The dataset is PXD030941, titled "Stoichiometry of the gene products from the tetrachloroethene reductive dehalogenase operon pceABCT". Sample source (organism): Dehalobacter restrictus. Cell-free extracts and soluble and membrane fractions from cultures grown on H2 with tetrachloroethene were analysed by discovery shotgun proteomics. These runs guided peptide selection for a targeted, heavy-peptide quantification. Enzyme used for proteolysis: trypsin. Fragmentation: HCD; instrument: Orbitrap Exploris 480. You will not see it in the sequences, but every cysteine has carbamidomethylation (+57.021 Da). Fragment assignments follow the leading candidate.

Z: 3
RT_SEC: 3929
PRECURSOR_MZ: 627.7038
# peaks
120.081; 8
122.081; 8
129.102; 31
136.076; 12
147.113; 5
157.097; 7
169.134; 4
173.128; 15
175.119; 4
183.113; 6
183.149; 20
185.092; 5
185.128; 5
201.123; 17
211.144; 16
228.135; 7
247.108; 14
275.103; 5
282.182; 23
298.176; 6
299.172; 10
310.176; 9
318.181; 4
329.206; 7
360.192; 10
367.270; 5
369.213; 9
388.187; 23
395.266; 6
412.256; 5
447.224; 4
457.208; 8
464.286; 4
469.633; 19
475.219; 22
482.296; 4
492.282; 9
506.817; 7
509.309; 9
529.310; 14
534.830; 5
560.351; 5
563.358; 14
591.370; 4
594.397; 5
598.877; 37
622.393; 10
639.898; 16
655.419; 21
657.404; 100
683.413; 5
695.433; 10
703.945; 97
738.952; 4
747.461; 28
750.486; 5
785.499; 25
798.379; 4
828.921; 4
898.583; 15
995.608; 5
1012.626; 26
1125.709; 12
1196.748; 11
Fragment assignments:
* 147.113 = y1
* 560.351 = y5
* 657.404 = y6
* 329.206 = y6++
* 785.499 = y7
* 898.583 = y8
* 1012.626 = y9
* 506.817 = y9++
* 1125.709 = y10
* 563.358 = y10++
* 1196.748 = y11
* 598.877 = y11++
* 655.419 = y12++
* 703.945 = y13++
* 747.461 = y14++
* 275.103 = b2
* 388.187 = b3
* 475.219 = b4
* 129.102 = y1-H2O
* 995.608 = y9-NH3
* 695.433 = y13-NH3++
* 738.952 = y14-NH3++
* 457.208 = b4-H2O
* 247.108 = a2
* 360.192 = a3
* 447.224 = a4
* 157.097 = internal SP-CO
* 173.128 = internal LS-CO
* 183.113 = internal LS-H2O
* 183.149 = internal PL-CO
* 185.092 = internal SP
* 185.128 = internal LA
* 201.123 = internal LS
* 211.144 = internal PL
* 228.135 = internal LN
* 282.182 = internal PLA
* 298.176 = internal LSP
* 299.172 = internal ALN
* 369.213 = internal SPLA
* 395.266 = internal PLAL
* 412.256 = internal LALN
* 509.309 = internal PLALN
* 622.393 = internal PLALNL
* 136.076 = immonium Y
First choice: [Gln->pyro-Glu]-QYLSPLALNLKPSGIRK
Probability correct: 99%
Other contenders: none in contention
Modifications: cyclisation to pyroglutamate on the N-terminus; Mass error: +0.6 ppm; Share of listed intensity explained: 84%; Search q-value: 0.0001; Species: Dehalobacter restrictus